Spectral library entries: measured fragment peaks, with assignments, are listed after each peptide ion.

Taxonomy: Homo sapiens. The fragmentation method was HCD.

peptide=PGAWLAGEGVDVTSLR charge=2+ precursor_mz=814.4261
110.071 : 2 | 120.081 : 2 | 130.066 : 2 | 155.082 : 23 b2 | 159.092 : 14 Imm-W |
172.108 : 2 | 173.129 : 3 | 175.119 : 9 y1 | 187.087 : 3 | 198.124 : 6 a3 |
201.954 : 2 | 212.103 : 2 | 226.118 : 66 b3 | 230.129 : 2 | 243.146 : 3 |
255.149 : 2 | 272.176 : 6 internal WL-CO | 283.141 : 3 | 288.203 : 3 y2 | 300.171 : 4 internal WL |
315.145 : 7 internal GAW | 326.187 : 3 | 339.204 : 4 | 343.162 : 2 internal GEGV | 368.208 : 6 |
371.208 : 4 internal AWL | 375.236 : 4 y3 | 384.202 : 37 a4 | 410.241 : 3 | 412.198 : 38 b4 |
428.230 : 3 internal GAWL | 455.240 : 2 | 476.282 : 5 y4 | 483.237 : 2 | 497.287 : 19 a5 |
507.274 : 2 b5-H2O | 525.281 : 15 b5 | 529.227 : 2 | 551.300 : 2 | 568.325 : 6 a6 |
575.351 : 29 y5 | 596.319 : 9 b6 | 625.345 : 2 | 673.351 : 2 y6-NH3 | 690.375 : 6 y6 |
773.822 : 2 | 779.370 : 3 | 782.387 : 3 b8 | 789.453 : 3 y7 | 846.468 : 24 y8 |
878.446 : 2 | 957.503 : 3 y9-H2O | 975.508 : 11 y9 | 1014.526 : 3 y10-H2O | 1032.531 : 71 y10 |
1060.533 : 2 | 1085.564 : 3 y11-H2O | 1086.551 : 2 y11-NH3 | 1103.568 : 100 y11 | 1199.646 : 2 |
1216.652 : 53 y12 | 1402.732 : 10 y13 | 1473.786 : 3 | 1530.788 : 7 y15
Certainty: 99%

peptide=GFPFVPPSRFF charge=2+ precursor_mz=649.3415
115.087 : 1 | 120.081 : 5 Imm-F | 177.103 : 4 a2 | 187.145 : 1 | 205.098 : 1 b2 |
217.134 : 20 internal FP-CO | 245.129 : 36 internal FP | 262.156 : 4 | 272.107 : 2 | 302.150 : 5 b3 |
303.903 : 1 | 316.202 : 3 | 344.198 : 10 internal PFV | 375.701 : 9 y6(2+) | 401.219 : 4 |
421.223 : 3 a4 | 438.246 : 2 internal PPSR | 449.219 : 3 b4 | 520.292 : 6 a5 | 548.288 : 2 b5 |
585.314 : 1 internal PPSRF | 603.327 : 2 | 653.340 : 6 y5 | 732.385 : 2 y6-H2O | 733.366 : 5 y6-NH3 |
750.393 : 100 y6 | 849.462 : 14 y7 | 996.531 : 7 y8 | 1093.586 : 6 y9
Certainty: 99%

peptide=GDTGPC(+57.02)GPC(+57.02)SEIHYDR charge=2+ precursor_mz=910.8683
104.541 : 3 | 110.072 : 4 Imm-H | 115.087 : 6 | 129.102 : 8 | 133.043 : 4 Imm-C(cam) |
136.075 : 4 Imm-Y | 140.379 : 4 | 147.113 : 8 | 169.097 : 4 | 173.127 : 3 |
175.119 : 44 y1 | 230.095 : 7 internal PC(+57.02)-CO | 256.091 : 4 b3-H2O | 258.088 : 6 internal PC(+57.02) | 270.109 : 4 |
281.126 : 3 | 290.146 : 16 y2 | 313.113 : 6 b4-H2O | 315.110 : 15 internal GPC(+57.02) | 331.124 : 6 b4 |
332.135 : 4 | 350.137 : 6 | 377.218 : 4 | 430.136 : 4 | 453.210 : 29 y3 |
464.216 : 5 | 494.214 : 4 | 534.252 : 5 | 536.264 : 4 | 590.265 : 53 y4 |
592.280 : 4 | 617.765 : 7 | 656.772 : 4 | 696.363 : 3 | 703.346 : 14 y5 |
745.809 : 35 y12(2+) | 774.320 : 13 y13(2+) | 774.822 : 15 y13(2+) 13C | 795.437 : 4 | 805.429 : 5 |
813.390 : 7 | 824.834 : 6 y14(2+) | 825.346 : 5 | 892.440 : 6 | 912.514 : 100 |
919.422 : 14 y7 | 1176.513 : 33 y9 | 1233.533 : 48 y10 | 1234.517 : 30 | 1368.508 : 5 b13 |
1393.560 : 8 y11 | 1490.608 : 5 y12 | 1789.741 : 4
Certainty: 99%

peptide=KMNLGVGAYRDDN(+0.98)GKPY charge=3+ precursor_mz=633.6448
200.139 : 2 internal NL-CO | 215.122 : 2 | 225.105 : 2 | 228.134 : 5 internal NL | 246.090 : 4 internal MN |
260.142 : 4 b2 | 279.134 : 100 y2 | 283.141 : 6 | 311.138 : 4 | 357.159 : 5 b3-NH3 |
459.272 : 2 a4 | 464.250 : 5 y4 | 470.241 : 2 b4-NH3 | 474.241 : 2 | 487.271 : 2 b4 |
573.283 : 8 | 579.278 : 4 y5 | 603.307 : 5 b11(2+) | 627.304 : 4 | 627.630 : 5 parent-H2O(3+) |
627.967 : 15 parent-NH3(3+) | 628.778 : 4 y11(2+) | 629.279 : 5 y11(2+) 13C | 643.354 : 5 b6 | 660.816 : 7 b12(2+) |
661.328 : 5 | 669.830 : 2 | 670.326 : 2 | 678.298 : 5 | 692.804 : 5 |
694.309 : 2 y6 | 706.823 : 11 y13(2+) | 710.327 : 5 | 718.338 : 17 b13(2+) | 742.331 : 2 |
746.840 : 10 b14(2+) | 755.359 : 2 | 763.364 : 5 y14(2+) | 793.310 : 6 | 795.362 : 2 |
802.382 : 7 b15-NH3(2+) | 810.893 : 29 b15(2+) | 820.386 : 11 y15(2+) | 829.442 : 2 | 837.913 : 2 |
860.487 : 2 | 885.906 : 8 y16(2+) | 886.412 : 11 y16(2+) 13C | 949.399 : 8 | 978.420 : 12 |
1061.506 : 2 | 1062.479 : 2 | 1077.498 : 5 | 1134.513 : 16 | 1176.524 : 7 |
1177.513 : 2 | 1210.560 : 2 | 1247.592 : 4 | 1256.560 : 2 y11 | 1307.556 : 6 |
1338.624 : 2 | 1361.641 : 10 | 1362.665 : 4 | 1492.691 : 8 b14
Certainty: 99%